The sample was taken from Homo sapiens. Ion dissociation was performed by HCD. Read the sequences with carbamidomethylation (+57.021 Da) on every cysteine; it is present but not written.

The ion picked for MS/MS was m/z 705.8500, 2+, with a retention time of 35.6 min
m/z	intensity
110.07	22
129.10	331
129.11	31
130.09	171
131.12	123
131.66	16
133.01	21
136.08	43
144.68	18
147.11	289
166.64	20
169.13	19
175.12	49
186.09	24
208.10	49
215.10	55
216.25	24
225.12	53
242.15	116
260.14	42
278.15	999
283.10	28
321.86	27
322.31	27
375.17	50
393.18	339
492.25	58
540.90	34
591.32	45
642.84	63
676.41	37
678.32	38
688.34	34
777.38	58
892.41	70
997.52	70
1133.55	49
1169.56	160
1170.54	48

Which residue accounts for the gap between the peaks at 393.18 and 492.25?
For a gap of 99.07, the match is valine (V), with residue mass 99.07.

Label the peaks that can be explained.
129.10 y1-H2O | 130.09 y1-NH3 | 136.08 Imm-Y | 147.11 y1 | 186.09 internal QG | 215.10 internal DV | 225.12 b2-NH3 | 242.15 b2 | 260.14 y2-H2O | 278.15 y2 | 375.17 y3-H2O | 393.18 y3 | 492.25 y4 | 591.32 y5 | 688.34 b6-NH3 | 997.52 y8 | 1133.55 b10 | 1169.56 y10

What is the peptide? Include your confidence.
LQGDYKDVVN[Deamidated]MK
Probability: 0.99